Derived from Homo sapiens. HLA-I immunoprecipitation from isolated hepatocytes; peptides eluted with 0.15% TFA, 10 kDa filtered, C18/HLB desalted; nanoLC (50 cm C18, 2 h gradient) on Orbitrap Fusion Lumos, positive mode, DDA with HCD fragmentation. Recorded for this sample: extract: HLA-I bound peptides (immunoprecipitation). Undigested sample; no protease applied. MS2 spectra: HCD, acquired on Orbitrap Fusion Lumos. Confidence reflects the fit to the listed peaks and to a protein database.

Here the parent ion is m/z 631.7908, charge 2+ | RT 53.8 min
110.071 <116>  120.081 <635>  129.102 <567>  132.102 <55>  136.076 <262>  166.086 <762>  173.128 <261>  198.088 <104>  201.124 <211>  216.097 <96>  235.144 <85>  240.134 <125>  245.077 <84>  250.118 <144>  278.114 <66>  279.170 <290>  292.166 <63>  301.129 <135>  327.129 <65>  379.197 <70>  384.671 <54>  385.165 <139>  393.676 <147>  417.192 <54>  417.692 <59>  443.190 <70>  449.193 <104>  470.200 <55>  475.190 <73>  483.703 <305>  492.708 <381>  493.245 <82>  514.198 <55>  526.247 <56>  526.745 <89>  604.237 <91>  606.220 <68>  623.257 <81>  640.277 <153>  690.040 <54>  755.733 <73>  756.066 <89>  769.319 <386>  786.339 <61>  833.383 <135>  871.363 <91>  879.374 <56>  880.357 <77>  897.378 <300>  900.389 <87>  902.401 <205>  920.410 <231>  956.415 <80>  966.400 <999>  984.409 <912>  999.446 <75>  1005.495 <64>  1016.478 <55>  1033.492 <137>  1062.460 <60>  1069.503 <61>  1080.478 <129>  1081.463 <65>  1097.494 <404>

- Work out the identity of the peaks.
  y1 +F (166.086); y2 +L (279.170); b2 +KY (292.166); b3 +S (379.197); b4 +N (493.245); b5 +M(+15.99) (640.277); b6 +E (769.319); b6++ (385.165); b7 +Q (897.378); b7++ (449.193); b8 +S (984.409); b8++ (492.708); b9 +L (1097.494); b7-CH4SO (833.383); b7-H2O (879.374); b7-NH3 (880.357); b8-CH4SO (920.410); b8-H2O (966.400); b8-H2O++ (483.703); b9-CH4SO (1033.492); a8 (956.415); a9 (1069.503); internal SL-CO (173.128); internal QS-H2O (198.088); internal SL (201.124); internal QS (216.097); immonium F (120.081); immonium Y (136.076)

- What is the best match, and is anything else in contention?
  KYSNM(+15.99)EQSLF - 99%

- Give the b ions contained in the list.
  b2, b3, b4, b5, b6, b7, b8 and b9.